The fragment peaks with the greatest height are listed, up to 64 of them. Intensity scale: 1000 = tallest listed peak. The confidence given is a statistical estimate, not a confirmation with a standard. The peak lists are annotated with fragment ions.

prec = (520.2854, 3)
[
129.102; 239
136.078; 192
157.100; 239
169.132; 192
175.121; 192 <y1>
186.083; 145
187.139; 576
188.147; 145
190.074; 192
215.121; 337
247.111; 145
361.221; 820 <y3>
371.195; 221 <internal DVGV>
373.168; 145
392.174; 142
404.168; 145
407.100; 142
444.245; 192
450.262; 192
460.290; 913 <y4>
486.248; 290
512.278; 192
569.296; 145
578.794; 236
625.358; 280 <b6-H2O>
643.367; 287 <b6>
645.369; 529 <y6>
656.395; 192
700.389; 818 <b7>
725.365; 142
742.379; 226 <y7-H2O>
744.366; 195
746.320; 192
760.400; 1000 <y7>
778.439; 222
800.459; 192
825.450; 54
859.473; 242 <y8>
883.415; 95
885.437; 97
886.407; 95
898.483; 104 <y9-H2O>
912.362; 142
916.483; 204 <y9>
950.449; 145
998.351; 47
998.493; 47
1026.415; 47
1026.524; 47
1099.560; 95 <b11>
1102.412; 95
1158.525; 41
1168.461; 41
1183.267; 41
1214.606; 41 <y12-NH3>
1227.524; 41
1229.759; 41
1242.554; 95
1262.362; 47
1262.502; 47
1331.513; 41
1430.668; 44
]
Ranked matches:
1. LTLTDVGVDGQVSVR	high, 99%
Elemental formula: C66H115N19O24; Calculated monoisotopic mass: 1557.8362 Da; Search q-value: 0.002; Taxon: Ornithodoros moubata; Precursor neutral mass: 1557.834 Da; Order not fixed by the main ion series: L1-V6, G10-Q11, S13-V14

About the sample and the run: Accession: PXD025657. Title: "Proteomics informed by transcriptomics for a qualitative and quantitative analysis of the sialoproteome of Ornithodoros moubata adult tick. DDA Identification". The sample was obtained from Ornithodoros moubata. Experimental condition: material: saliva; time: adult. The proteins underwent trypsin digestion. The experiment used TripleTOF 6600 as its mass spectrometer.